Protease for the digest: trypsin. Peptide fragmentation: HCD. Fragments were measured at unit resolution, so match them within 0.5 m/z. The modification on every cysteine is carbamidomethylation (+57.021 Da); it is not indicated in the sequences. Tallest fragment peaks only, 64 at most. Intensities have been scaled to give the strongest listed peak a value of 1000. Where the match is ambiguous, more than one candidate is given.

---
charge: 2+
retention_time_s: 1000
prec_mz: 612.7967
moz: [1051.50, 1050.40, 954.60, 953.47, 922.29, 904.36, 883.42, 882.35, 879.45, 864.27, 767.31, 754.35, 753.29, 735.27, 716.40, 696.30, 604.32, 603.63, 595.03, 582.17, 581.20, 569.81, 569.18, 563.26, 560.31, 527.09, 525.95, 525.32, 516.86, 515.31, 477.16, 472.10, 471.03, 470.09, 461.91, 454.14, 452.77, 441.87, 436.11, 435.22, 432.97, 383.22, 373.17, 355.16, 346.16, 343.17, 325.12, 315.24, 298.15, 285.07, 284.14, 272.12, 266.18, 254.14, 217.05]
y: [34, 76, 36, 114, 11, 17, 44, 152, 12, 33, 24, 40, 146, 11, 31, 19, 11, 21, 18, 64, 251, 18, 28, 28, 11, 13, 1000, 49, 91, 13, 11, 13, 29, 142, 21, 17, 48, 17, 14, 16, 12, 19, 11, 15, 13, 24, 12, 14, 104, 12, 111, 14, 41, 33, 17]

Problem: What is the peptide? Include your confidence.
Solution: SSPAEGDPTVHK, 0.99

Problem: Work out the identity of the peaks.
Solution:
  284.14 y2
  581.20 y5
  753.29 y7
  882.35 y8
  953.47 y9
  525.95 y10²⁺
  569.18 y11²⁺
  343.17 b4
  266.18 y2-H2O
  563.26 y5-H2O
  864.27 y8-H2O
  516.86 y10-H2O²⁺
  254.14 b3-H2O
  603.63 precursor-H2O²⁺
  582.17 y5+i
  754.35 y7+i
  883.42 y8+i
  954.60 y9+i

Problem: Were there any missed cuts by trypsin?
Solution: The peptide contains none.

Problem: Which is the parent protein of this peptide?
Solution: 2-oxoglutarate dehydrogenase E1 component (odhA, P23129), residues 918 to 929.

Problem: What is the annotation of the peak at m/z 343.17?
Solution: The peak at m/z 343.17 is the ion b4, which here means the first 4 residues (SSPA), charge 1+.